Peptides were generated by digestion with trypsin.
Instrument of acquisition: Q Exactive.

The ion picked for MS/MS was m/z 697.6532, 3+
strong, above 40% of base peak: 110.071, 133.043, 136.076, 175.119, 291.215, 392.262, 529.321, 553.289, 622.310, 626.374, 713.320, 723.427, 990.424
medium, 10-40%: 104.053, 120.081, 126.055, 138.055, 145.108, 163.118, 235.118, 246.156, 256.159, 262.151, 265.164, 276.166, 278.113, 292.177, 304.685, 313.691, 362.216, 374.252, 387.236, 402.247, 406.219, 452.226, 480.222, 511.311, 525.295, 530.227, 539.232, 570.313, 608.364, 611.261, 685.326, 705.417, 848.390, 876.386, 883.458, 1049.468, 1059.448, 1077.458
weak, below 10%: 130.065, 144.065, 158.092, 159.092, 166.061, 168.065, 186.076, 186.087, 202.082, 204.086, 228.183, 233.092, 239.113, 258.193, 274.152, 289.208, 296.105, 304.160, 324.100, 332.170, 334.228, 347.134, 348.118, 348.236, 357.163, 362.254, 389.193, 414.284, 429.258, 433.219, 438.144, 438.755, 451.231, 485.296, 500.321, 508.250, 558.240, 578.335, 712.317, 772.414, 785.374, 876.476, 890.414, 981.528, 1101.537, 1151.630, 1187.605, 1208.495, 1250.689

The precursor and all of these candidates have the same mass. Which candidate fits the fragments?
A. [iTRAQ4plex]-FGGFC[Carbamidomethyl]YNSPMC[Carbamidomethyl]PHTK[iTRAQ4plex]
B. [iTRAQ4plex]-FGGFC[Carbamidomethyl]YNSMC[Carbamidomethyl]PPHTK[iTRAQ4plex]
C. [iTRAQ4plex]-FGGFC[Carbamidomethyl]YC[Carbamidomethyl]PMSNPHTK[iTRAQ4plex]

Answer: B

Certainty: secure
Fragment ions: 104.053 -> imm. M | 110.071 -> imm. H | 120.081 -> imm. F | 133.043 -> imm. C(cam) | 136.076 -> imm. Y | 145.108 -> whole tag | 202.082 -> internal NS | 235.118 -> internal PH | 239.113 -> internal HT | 256.159 -> y3-H2O(2+) | 265.164 -> y3(2+) | 278.113 -> internal YN | 291.215 -> y1 | 292.177 -> b1 | 296.105 -> internal C[Carbamidomethyl]Y-CO | 304.685 -> y4-H2O(2+) | 313.691 -> y4(2+) | 324.100 -> internal C[Carbamidomethyl]Y | 332.170 -> internal PPH | 362.216 -> y5(2+) | 374.252 -> y2-H2O | 392.262 -> y2 | 406.219 -> b3 | 433.219 -> internal PPHT | 438.144 -> internal C[Carbamidomethyl]YN | 511.311 -> y3-H2O | 525.295 -> a4 | 529.321 -> y3 | 553.289 -> b4 | 608.364 -> y4-H2O | 626.374 -> y4 | 685.326 -> a5 | 705.417 -> y5-H2O | 713.320 -> b5 | 723.427 -> y5 | 848.390 -> a6 | 876.386 -> b6 | 883.458 -> y6 | 990.424 -> b7 | 1049.468 -> a8 | 1059.448 -> b8-H2O | 1077.458 -> b8 | 1101.537 -> y8 | 1208.495 -> b9